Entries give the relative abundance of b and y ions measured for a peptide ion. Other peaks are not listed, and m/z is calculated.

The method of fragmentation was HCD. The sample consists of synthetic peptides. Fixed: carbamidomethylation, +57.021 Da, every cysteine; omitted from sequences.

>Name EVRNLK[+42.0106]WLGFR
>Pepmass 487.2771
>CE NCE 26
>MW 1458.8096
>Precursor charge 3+
m/z|intensité|attribution
175.119|5|y1
229.118|1|b2
246.650|4|y4^2
322.187|3|y2
339.690|5|y5^2
379.209|71|y3
391.730|10|b6^2
424.742|3|y6^2
484.769|8|b7^2
492.293|58|y4
499.262|3|b4
541.311|3|b8^2
612.346|16|b5
616.357|13|y9^2
665.891|3|y10^2
678.372|100|y5
782.452|31|b6
848.478|5|y6
968.531|13|b7

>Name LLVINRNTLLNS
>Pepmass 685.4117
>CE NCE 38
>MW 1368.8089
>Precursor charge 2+
m/z|intensité|attribution
106.050|8|y1
220.093|23|y2
227.175|100|b2
326.244|13|b3
412.261|4|b7^2
817.453|6|y7
823.515|4|b7
924.562|31|b8
931.496|19|y8
1037.647|26|b9
1044.580|26|y9
1143.648|27|y10
1150.731|10|b10

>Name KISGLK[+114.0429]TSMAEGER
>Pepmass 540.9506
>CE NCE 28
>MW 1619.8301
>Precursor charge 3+
m/z|intensité|attribution
175.119|8|y1
242.186|7|b2
304.162|2|y2
329.218|6|b3
346.655|4|y6^2
361.183|26|y3
371.235|8|b6^2
386.240|2|b4
390.171|2|y7^2
421.758|6|b7^2
440.695|3|y8^2
465.274|5|b8^2
490.226|42|y4
499.324|27|b5
530.795|7|b9^2
561.263|100|y5
561.764|16|y9^2
566.313|6|b10^2
618.306|4|y10^2
630.834|3|b11^2
646.817|3|y11^2
690.333|24|y12^2
692.303|52|y6
741.462|10|b6
746.875|8|y13^2
779.335|52|y7
842.509|7|b7
880.383|49|y8
929.541|6|b8

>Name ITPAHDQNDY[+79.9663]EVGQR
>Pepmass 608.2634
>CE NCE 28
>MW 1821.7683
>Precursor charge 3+
m/z|intensité|attribution
175.119|4|y1
215.139|25|b2
360.199|17|y3
459.267|11|y4
588.310|8|y5
720.781|16|y11^2
804.826|100|y13^2
831.340|7|y6
855.349|14|y14^2
946.367|4|y7
1060.410|2|y8
1303.495|4|y10

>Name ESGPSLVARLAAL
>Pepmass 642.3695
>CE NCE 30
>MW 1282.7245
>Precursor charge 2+
m/z|intensité|attribution
132.102|16|y1
203.139|33|y2
217.082|6|b2
274.103|2|b3
274.176|3|y3
387.260|1|y4
449.243|5|b9^2
458.188|1|b5
505.821|34|y10^2
534.332|7|y11^2
541.304|9|b11^2
543.361|17|y5
571.272|6|b6
576.822|4|b12^2
614.398|72|y6
670.341|3|b7
713.467|100|y7
826.551|30|y8
897.479|5|b9
913.583|23|y9
1010.636|14|y10
1067.657|15|y11
1081.600|13|b11
1152.637|5|b12

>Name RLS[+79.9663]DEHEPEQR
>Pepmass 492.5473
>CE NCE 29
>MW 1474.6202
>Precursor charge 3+
m/z|intensité|attribution
175.119|5|y1
265.140|11|y4^2
270.192|3|b2
303.178|18|y2
398.191|8|y6^2
409.663|17|b6^2
432.220|4|y3
462.712|14|y7^2
474.185|14|b7^2
529.273|100|y4
552.218|8|b4
587.232|1|b9^2
658.315|25|y5
681.260|10|b5
795.374|1|y6
818.319|4|b6
947.362|2|b7

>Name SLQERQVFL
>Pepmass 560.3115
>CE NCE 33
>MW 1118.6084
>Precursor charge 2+
m/z|intensité|attribution
132.102|21|y1
201.123|27|b2
279.170|67|y2
307.666|2|b5^2
329.182|5|b3
371.696|17|b6^2
421.230|6|b7^2
614.326|21|b5
662.398|13|y5
742.384|63|b6
791.441|33|y6
841.453|100|b7
919.500|67|y7
988.521|23|b8

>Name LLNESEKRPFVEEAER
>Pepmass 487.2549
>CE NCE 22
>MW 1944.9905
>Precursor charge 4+
m/z|intensité|attribution
175.119|1|y1
227.175|8|b2
375.199|4|y3
438.579|2|b11^3
481.593|9|b12^3
492.920|2|y12^3
504.241|5|y4
524.607|2|b13^3
535.934|2|y13^3
573.948|100|y14^3
611.643|73|y15^3
630.838|2|y10^2
633.284|3|y5
657.364|2|b11^2
721.886|2|b12^2
738.876|2|y12^2
786.407|1|b13^2

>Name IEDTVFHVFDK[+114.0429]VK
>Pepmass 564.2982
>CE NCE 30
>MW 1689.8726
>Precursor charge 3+
m/z|intensité|attribution
147.113|8|y1
243.134|24|b2
246.181|3|y2
358.161|4|b3
421.706|2|b7^2
488.319|12|y3
493.775|17|y7^2
567.309|23|y8^2
603.346|7|y4
616.843|9|y9^2
667.367|20|y10^2
724.880|94|y11^2
750.414|28|y5
789.402|100|y12^2
849.483|24|y6
986.542|20|y7
1133.610|13|y8
1203.568|2|b10
1232.679|1|y9

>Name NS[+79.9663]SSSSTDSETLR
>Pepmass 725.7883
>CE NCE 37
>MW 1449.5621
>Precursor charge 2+
m/z|intensité|attribution
175.119|38|y1
282.049|16|b2
288.203|12|y2
389.251|27|y3
518.293|15|y4
605.325|100|y5
720.352|53|y6
821.400|68|y7
908.432|95|y8
995.464|99|y9
1082.496|84|y10
1169.528|24|y11

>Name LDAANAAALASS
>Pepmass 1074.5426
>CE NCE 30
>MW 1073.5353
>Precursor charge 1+
m/z|intensité|attribution
229.118|7|b2
264.119|8|y3
300.155|18|b3
371.193|23|b4
448.240|5|y5
485.235|48|b5
519.277|8|y6
556.273|57|b6
590.314|2|y7
627.310|100|b7
698.347|30|b8
811.431|25|b9